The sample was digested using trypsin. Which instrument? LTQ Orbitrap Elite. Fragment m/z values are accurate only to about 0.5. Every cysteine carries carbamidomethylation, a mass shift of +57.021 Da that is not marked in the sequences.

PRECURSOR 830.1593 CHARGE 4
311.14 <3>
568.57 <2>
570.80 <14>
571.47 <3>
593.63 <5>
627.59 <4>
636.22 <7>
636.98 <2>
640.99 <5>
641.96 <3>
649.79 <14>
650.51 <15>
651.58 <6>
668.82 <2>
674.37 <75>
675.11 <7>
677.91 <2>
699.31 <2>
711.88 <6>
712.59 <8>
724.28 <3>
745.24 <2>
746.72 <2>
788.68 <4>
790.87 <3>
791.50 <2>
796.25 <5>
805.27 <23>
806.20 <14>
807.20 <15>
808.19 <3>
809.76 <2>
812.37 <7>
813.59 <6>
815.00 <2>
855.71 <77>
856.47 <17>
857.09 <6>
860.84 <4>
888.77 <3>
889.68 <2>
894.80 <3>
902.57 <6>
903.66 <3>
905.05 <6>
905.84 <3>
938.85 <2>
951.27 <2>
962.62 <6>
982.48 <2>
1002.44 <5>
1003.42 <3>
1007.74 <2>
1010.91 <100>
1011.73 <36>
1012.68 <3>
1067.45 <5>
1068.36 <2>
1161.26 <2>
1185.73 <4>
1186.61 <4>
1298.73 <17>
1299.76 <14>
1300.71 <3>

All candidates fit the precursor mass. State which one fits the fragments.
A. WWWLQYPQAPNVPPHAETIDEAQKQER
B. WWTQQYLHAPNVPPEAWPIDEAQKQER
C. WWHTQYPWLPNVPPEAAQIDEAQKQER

C: WWHTQYPWLPNVPPEAAQIDEAQKQER. Tally of matched b and y ions: 5 for A, 5 for B and 22 for C.

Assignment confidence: near certain, 99%
Ions assigned: 570.80 -> y15^3+ | 649.79 -> b9^2+ | 674.37 -> y18^3+ | 805.27 -> b12^2+ | 807.20 -> y14^2+ | 855.71 -> y15^2+ | 905.05 -> y16^2+ | 1010.91 -> y18^2+ | 1298.73 -> b9 or y11-NH3